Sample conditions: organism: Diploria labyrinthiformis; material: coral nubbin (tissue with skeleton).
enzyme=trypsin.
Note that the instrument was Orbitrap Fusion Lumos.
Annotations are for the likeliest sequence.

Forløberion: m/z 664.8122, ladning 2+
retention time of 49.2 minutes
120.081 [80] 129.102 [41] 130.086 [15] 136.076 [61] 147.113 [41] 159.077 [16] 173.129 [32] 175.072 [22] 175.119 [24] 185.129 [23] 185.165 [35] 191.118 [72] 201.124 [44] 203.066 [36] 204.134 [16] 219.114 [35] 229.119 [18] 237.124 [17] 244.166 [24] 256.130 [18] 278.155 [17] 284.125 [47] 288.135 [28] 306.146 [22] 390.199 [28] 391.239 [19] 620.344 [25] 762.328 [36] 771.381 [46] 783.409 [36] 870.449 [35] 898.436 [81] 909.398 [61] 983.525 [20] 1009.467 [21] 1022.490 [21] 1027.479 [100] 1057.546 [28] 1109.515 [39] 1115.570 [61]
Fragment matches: y1 +K 147.113, y2 +M 278.155, y3 +L 391.239, y5 +TQ 620.344, y6 +Y 783.409, y7 +D 898.436, y8 +E 1027.479, b2 +DS 203.066, y1-18 129.102, y1-17 130.086, y8-18 1009.467, y9-17 1109.515, b3-18 284.125, a2 175.072, immonium Y 136.076
Rank 1: DSVEDYTQLMK (90%)
Modifications: none
Elemental formula: C56H89N13O22S
Backbone bonds with an ion: 8 of 10
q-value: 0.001
Neutral mass: 1327.610 Da